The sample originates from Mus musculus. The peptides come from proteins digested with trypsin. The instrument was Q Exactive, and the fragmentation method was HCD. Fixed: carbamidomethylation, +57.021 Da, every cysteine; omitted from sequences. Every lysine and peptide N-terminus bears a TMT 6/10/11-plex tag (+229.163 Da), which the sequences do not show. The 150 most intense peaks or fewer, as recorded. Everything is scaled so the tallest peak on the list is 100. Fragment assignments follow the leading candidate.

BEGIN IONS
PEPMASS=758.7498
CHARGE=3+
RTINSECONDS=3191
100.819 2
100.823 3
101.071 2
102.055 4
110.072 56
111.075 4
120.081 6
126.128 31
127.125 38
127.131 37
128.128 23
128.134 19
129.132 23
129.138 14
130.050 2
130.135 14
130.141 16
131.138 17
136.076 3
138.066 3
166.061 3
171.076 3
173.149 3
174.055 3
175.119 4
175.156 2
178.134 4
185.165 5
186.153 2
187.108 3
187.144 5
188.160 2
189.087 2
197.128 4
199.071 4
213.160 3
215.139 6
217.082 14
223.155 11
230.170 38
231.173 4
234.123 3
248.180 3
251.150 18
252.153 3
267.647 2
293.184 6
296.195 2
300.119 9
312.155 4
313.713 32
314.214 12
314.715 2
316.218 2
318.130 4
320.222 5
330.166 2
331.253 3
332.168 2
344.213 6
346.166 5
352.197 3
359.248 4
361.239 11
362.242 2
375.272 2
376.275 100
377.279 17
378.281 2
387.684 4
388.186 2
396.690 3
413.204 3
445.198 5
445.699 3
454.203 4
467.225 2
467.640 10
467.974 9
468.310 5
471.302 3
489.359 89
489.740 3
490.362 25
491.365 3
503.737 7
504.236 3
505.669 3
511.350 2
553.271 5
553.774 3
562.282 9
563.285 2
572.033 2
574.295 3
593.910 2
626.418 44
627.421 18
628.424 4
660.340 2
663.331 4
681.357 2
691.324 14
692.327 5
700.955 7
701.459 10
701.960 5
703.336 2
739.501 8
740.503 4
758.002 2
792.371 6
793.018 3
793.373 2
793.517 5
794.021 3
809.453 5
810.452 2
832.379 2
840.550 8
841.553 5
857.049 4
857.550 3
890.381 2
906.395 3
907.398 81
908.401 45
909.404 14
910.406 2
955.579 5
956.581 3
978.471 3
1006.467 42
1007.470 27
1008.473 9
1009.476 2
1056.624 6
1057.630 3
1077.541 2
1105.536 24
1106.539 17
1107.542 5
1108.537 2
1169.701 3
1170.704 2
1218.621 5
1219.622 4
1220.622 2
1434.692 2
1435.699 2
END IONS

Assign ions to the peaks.
y1: 376.275
y2: 489.359
y3: 626.418
y3(2+): 313.713
y4: 739.501
y5: 840.550
y6: 955.579
y7: 1056.624
y8: 1169.701
b1: 344.213
b2: 562.282
b3: 691.324
b4: 792.371
b5: 907.398
b6: 1006.467
b7: 1105.536
b8: 1218.621
b10: 1434.692
y1-NH3: 359.248
a1: 316.218
a3: 663.331
a6: 978.471
a7: 1077.541
VL-CO internal: 185.165
LT-CO internal: 187.144
TD-CO internal: 189.087
LT-H2O internal: 197.128
TD-H2O internal: 199.071
VL internal: 213.160
LT internal: 215.139
TD internal: 217.082
LH-CO internal: 223.155
LH internal: 251.150
TDT-H2O internal: 300.119
LTD-H2O internal: 312.155
TDT internal: 318.130
LTD internal: 330.166
TLH internal: 352.197
DTLH internal: 467.225
Imm-E: 102.055
Imm-H: 110.072
cleaved tag: 230.170
reporter ion: 126.128
reporter ion: 127.125
reporter ion: 127.131
reporter ion: 128.128
reporter ion: 128.134
reporter ion: 129.132
reporter ion: 129.138
reporter ion: 130.135
reporter ion: 130.141
reporter ion: 131.138
Imm-H M+1: 111.075
cleaved tag M+1: 231.173
LH internal M+1: 252.153
y3(2+) M+1: 314.214
y3(2+) M+2: 314.715
y1 M+1: 377.279
y1 M+2: 378.281
y2 M+1: 490.362
y2 M+2: 491.365
b2 M+1: 563.285
y3 M+1: 627.421
y3 M+2: 628.424
b3 M+1: 692.327
y4 M+1: 740.503
b4 M+1: 793.373
y5 M+1: 841.553
b5 M+1: 908.401
b5 M+2: 909.404
b5 M+3: 910.406
y6 M+1: 956.581
b6 M+1: 1007.470
b6 M+2: 1008.473
b6 M+3: 1009.476
y7 M+1: 1057.630
b7 M+1: 1106.539
b7 M+2: 1107.542
b7 M+3: 1108.537
y8 M+1: 1170.704
b8 M+1: 1219.622
b8 M+2: 1220.622
b10 M+1: 1435.699

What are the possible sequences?
NW[Dioxidation]ETDVVLTDTLHLK
Probability: 90%

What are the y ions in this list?
y1, y2, y3, y4, y5, y6, y7 and y8.

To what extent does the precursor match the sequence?
Against the calculated m/z of 758.7509, the error is -1.5 ppm.

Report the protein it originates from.
Nitric oxide synthase 1 (Nos1, Q9Z0J4), residues 305 to 319 (not unique: other genes encoding it, 1).

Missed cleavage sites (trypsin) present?
Missed cleavages: none.